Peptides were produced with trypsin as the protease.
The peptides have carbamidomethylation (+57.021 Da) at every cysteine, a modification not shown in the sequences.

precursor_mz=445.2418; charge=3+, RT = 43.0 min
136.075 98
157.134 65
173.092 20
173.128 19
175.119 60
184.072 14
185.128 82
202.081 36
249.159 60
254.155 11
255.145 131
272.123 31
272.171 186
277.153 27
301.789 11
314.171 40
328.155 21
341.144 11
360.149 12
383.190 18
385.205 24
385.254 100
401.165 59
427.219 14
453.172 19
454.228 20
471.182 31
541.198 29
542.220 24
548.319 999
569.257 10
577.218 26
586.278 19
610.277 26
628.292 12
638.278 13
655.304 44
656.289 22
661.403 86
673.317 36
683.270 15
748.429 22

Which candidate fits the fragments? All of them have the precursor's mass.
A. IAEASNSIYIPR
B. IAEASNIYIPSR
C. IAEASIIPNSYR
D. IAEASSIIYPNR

A.

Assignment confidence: confident
Matched peaks: 136.075: imm. Y | 157.134: a2 | 175.119: y1 | 184.072: internal SN-H2O | 185.128: b2 | 202.081: internal SN | 249.159: internal IY-CO | 255.145: y2-NH3 | 272.123: internal AEA | 272.171: y2 | 277.153: internal IY | 314.171: b3 | 360.149: internal ASNS | 385.205: b4 | 385.254: y3 | 454.228: b5-H2O | 548.319: y4 | 569.257: b6-NH3 | 586.278: b6 | 655.304: b7-H2O | 656.289: b7-NH3 | 661.403: y5 | 673.317: b7 | 748.429: y6